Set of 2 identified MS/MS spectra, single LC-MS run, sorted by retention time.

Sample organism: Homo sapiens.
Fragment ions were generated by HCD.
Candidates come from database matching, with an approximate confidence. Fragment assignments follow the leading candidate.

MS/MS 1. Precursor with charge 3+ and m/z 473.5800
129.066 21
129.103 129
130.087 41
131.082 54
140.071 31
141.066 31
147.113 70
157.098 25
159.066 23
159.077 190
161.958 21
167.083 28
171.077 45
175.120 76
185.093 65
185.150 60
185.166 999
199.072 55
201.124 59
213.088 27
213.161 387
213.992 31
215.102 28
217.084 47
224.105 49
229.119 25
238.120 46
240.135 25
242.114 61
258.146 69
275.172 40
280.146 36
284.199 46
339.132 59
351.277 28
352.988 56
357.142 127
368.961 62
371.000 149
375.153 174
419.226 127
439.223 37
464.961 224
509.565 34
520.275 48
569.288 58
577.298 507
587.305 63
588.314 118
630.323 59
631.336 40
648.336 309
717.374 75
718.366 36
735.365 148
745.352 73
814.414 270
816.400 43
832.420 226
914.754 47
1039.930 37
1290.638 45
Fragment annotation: y1 (147.113), y2 (275.172), y4 (419.226), y5 (520.275), y6 (577.298), y7 (648.336), y8 (735.365), y9 (832.420), b2 (213.161), b3 (284.199), b6 (587.305), y1-H2O (129.103), y1-NH3 (130.087), y2-NH3 (258.146), y6-H2O++ (280.146), y7-H2O (630.323), y9-H2O (814.414), a2 (185.166), int(AG) (129.066), int(AS-CO) (131.082), int(AS-H2O) (141.066), int(PS-CO) (157.098), int(AS) (159.077), int(PS-H2O) (167.083), int(PS) (185.093), int(TD-H2O) (199.072), int(DP) (213.088), int(TD) (217.084), int(ASTD) (375.153)
Candidate sequences:
1. VIASTDPSAGTGSQK (confidence 90%)

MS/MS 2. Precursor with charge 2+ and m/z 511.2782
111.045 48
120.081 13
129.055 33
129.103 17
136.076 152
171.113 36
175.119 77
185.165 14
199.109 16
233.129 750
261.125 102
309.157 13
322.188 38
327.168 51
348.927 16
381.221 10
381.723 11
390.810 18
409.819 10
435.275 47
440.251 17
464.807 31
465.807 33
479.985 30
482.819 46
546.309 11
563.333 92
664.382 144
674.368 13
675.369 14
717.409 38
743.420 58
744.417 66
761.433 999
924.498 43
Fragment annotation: y1 (175.119), y2 (322.188), y3 (435.275), y4 (563.333), y5 (664.382), y6 (761.433), y6++ (381.221), y7 (924.498), b2 (261.125), y4-NH3 (546.309), y6-H2O (743.420), a2 (233.129), int(PT-CO) (171.113), int(PT) (199.109), int(PTQ-H2O) (309.157), int(PTQ) (327.168), int(PTQL) (440.251), immonium F (120.081), immonium Y (136.076)
Candidate sequences:
1. PYPTQLFR (confidence 99%)